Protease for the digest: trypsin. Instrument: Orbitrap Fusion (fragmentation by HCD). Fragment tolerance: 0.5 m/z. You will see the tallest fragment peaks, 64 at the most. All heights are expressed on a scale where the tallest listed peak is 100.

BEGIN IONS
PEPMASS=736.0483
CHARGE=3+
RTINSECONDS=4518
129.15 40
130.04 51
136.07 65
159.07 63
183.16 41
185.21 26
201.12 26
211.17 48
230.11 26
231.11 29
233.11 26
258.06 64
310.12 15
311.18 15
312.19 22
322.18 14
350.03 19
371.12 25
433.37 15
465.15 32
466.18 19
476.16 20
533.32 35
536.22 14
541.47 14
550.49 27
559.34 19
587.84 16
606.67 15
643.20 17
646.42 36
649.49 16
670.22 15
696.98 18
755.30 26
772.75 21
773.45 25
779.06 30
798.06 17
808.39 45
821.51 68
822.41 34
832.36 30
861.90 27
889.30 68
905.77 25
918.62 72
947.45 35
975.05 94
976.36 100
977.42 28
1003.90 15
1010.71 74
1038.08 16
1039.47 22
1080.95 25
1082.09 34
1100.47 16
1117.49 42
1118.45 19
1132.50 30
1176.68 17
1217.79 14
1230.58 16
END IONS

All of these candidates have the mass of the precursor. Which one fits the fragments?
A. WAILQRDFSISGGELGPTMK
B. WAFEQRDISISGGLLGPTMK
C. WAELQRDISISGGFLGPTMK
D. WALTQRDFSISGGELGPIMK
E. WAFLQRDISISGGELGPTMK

Pick A, WAILQRDFSISGGELGPTMK. Matched b and y fragment ions: 17 for A, 7 for B, 8 for C, 5 for D and 13 for E.

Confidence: 0.99
Peak identities: 129.15 [y1-18]; 159.07 [Imm-W]; 230.11 [a2]; 258.06 [b2]; 371.12 [b3]; 476.16 [y4]; 533.32 [y5]; 559.34 [b9^2]; 646.42 [y6]; 798.06 [y15^2]; 832.36 [y8]; 861.90 [y16^2]; 889.30 [y9]; 918.62 [y17^2]; 975.05 [y18^2]; 976.36 [y10]; 977.42 [y10 isotope]; 1010.71 [y19^2]; 1100.47 [b9-17]; 1117.49 [b9]; 1118.45 [b9 isotope]; 1176.68 [y12]; 1230.58 [b10]